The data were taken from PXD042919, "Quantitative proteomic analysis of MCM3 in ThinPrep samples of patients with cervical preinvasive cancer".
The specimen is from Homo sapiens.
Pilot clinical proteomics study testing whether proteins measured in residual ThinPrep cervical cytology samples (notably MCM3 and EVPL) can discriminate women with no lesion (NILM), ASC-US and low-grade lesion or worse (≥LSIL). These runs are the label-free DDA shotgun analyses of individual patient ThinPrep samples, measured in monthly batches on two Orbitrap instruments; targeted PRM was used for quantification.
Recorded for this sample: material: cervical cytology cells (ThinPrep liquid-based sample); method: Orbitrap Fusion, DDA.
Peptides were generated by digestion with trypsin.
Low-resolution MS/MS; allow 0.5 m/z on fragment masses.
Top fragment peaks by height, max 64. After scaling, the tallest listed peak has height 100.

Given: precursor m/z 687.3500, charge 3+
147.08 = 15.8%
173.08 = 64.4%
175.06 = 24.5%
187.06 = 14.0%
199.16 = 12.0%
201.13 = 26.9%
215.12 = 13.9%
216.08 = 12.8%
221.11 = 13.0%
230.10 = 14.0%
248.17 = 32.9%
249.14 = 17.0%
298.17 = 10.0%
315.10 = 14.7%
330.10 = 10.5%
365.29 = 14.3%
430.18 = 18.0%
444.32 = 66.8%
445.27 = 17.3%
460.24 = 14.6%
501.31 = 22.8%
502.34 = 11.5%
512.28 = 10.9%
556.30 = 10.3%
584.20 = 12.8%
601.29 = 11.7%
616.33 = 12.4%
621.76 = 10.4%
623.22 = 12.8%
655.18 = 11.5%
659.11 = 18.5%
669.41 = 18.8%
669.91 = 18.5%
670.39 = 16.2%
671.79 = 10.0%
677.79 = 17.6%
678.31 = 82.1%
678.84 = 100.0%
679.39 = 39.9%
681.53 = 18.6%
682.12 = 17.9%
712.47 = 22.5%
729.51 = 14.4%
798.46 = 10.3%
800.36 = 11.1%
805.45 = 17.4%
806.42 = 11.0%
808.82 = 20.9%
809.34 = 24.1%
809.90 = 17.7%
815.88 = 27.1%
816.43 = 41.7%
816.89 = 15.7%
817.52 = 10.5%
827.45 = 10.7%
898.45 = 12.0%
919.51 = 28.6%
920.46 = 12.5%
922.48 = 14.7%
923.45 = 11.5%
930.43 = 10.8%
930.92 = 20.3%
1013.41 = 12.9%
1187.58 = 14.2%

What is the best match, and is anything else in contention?
SLNDPRDSQKNFVDPVTK - very high

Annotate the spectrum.
y1: 147.08
a2: 173.08
b2: 201.13
y2: 248.17
b3-NH3: 298.17
b3: 315.10
b4: 430.18
y4: 444.32
y4 isotope: 445.27
y8²⁺ or y12³⁺: 460.24
y13³⁺: 512.28
p-H2O³⁺: 681.53
b7: 798.46
y7: 805.45
y7 isotope: 806.42
b14²⁺: 808.82
y14²⁺: 816.43
y8: 919.51
y8 isotope: 920.46
y16²⁺: 930.43
b9: 1013.41

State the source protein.
Desmoplakin (DSP, P15924), residues 2161 to 2178.

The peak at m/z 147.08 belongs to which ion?
m/z 147.08 = y1; the last residue (K), charge 1+.

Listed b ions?
b2, b3, b4, b7, b9 and b14.